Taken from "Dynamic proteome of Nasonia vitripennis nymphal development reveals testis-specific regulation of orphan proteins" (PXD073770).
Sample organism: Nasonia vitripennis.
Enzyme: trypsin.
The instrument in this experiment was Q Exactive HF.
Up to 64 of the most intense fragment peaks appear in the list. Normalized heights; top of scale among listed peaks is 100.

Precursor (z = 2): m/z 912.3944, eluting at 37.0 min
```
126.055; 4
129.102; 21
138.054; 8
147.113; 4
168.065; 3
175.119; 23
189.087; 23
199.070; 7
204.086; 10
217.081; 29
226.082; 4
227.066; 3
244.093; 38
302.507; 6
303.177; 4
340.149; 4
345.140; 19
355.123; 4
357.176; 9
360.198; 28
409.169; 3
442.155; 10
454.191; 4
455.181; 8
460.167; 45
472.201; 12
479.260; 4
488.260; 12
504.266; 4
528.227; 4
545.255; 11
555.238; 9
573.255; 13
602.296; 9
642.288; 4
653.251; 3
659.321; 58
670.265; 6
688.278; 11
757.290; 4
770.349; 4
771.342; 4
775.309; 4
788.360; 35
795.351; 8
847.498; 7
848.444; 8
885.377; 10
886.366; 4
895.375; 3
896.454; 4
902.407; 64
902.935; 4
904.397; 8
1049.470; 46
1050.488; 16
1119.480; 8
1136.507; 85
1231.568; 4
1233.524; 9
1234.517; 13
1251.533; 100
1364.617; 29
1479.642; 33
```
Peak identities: 175.119 y1+ | 189.087 a2+ | 199.070 b2-H2O+ | 217.081 b2+ | 244.093 int QD | 303.177 y2+ | 345.140 b3+ | 357.176 int QDL | 360.198 y3+ | 442.155 b4-H2O+ | 460.167 b4+ | 472.201 int QDLD | 488.260 y4+ | 545.255 a5+ | 555.238 b5-H2O+ | 573.255 b5+ | 602.296 y5+ | 642.288 y6-NH3+ | 659.321 y6+ | 670.265 b6-H2O+ | 688.278 b6+ | 770.349 y7-H2O+ | 771.342 y7-NH3+ | 775.309 b7+ | 788.360 y7+ | 795.351 y14-H2O++ | 885.377 y8-NH3+ | 902.407 y8+ | 1049.470 y9+ | 1119.480 y10-NH3+ | 1136.507 y10+ | 1233.524 y11-H2O+ | 1234.517 y11-NH3+ | 1251.533 y11+ | 1364.617 y12+ | 1479.642 y13+
Putative peptide: SEQDLDSFNEGNQGQR
Confidence: 0.99
Chemical formula: C72H110N24O32
Mass error: +1.3 ppm
Explained intensity: 84%
Cleavages seen: 14 of 15
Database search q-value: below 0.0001
Source protein: Cytosolic purine 5'-nucleotidase (100121482, A0A7M7M201)